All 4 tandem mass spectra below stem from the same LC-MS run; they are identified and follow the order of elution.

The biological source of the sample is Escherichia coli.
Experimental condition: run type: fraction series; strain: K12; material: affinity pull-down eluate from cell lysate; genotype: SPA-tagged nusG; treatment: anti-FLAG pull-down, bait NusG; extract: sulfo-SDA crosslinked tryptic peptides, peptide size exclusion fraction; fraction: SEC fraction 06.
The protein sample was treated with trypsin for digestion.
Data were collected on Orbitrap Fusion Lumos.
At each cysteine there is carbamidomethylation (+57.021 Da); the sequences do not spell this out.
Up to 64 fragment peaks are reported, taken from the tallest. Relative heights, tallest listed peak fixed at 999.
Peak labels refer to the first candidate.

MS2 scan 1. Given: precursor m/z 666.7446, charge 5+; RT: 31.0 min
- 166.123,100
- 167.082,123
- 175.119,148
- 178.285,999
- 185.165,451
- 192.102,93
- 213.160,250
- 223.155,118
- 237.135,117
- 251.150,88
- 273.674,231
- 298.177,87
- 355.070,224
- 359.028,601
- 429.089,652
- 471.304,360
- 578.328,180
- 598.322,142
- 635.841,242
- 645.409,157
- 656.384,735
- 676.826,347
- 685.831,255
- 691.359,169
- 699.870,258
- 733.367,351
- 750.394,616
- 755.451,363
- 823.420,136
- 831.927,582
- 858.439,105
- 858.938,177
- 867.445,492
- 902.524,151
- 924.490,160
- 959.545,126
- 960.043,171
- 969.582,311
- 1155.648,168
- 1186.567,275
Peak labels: 175.119 is y1 +R, 471.304 is y4 +PAK, 656.384 is y6 +GQ, 755.451 is y7 +V, 969.582 is y9 +TL, 1155.648 is y11 +GE, 578.328 is y11++, 635.841 is y12++ +D, 699.870 is y13++ +Q, 750.394 is y14++ +T, 831.927 is y15++ +Y, 867.445 is y16++ +A, 213.160 is b2 +VL, 1186.567 is b11, 685.831 is b13++ +PS, 691.359 is y13-NH3++, 823.420 is y15-NH3++, 858.439 is y16-H2O++, 858.938 is y16-NH3++, 676.826 is b13-H2O++, 733.367 is b14-H2O++, 185.165 is a2, 298.177 is int PSI
Peptide call: VLENAEGDRTTPSIIAYTQDGETLVGQPAKR (good)
Modified residues: none | Precursor error: -1.0 ppm | Neutral mass: 3328.687 Da

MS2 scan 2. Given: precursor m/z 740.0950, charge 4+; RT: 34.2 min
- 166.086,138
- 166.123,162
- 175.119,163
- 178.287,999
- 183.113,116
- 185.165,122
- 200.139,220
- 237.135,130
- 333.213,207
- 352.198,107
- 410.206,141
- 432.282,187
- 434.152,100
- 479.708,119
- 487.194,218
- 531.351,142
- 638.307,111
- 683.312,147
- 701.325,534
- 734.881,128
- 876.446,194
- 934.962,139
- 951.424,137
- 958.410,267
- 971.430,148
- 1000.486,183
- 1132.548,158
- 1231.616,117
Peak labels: 333.213 is y3 +SVK, 432.282 is y4 +V, 531.351 is y5 +V, 1132.548 is y11, 1231.616 is y12 +V, 934.962 is y18++, 1000.486 is y19++ +M, 352.198 is b3 +TIH, 701.325 is b6 +SFD, 958.410 is b8 +PC, 479.708 is b8++, 683.312 is b6-H2O, 237.135 is int VH, 434.152 is int MACA, 487.194 is int HSFD
Peptide call: TIHSFDPCMACAVHVVDADGNEVVSVK (good)
Modified residues: only the fixed ones | Precursor error: -0.3 ppm | Neutral mass: 2956.351 Da

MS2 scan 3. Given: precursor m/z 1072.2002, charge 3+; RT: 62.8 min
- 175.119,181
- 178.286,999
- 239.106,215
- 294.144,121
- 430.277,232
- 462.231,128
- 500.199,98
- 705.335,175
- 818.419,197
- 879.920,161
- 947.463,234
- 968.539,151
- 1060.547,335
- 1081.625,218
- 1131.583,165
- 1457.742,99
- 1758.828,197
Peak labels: 175.119 is y1 +R, 430.277 is y4 +ALA, 705.335 is y6 +CD, 818.419 is y7 +I, 947.463 is y8 +E, 1060.547 is y9 +L, 1131.583 is y10 +A, 1758.828 is y16, 879.920 is y16++, 968.539 is b9, 1081.625 is b10 +L, 500.199 is int PDTGE
Peptide call: KLGVDIDNLLCSQPDTGEQALEICDALAR (good)
Modified residues: only the fixed ones | Precursor error: +4.4 ppm | Neutral mass: 3213.579 Da

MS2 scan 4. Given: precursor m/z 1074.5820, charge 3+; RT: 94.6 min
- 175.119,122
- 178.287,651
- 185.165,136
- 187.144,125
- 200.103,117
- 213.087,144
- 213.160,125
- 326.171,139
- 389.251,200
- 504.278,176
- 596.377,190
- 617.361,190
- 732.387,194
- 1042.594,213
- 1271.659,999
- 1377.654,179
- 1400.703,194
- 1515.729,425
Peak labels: 175.119 is y1 +R, 389.251 is y3 +TI, 504.278 is y4 +D, 617.361 is y5 +I, 732.387 is y6 +D, 1271.659 is y11, 1400.703 is y12 +E, 1515.729 is y13 +D, 213.160 is b2 +VL, 596.377 is b6, 1042.594 is b10, 185.165 is a2, 200.103 is int AQ, 213.087 is int DP, 326.171 is int PDI
Peptide call: VLLAQALFADPDILLLDEPTNNLDIDTIR (good)
Modified residues: none | Precursor error: +0.3 ppm | Neutral mass: 3220.724 Da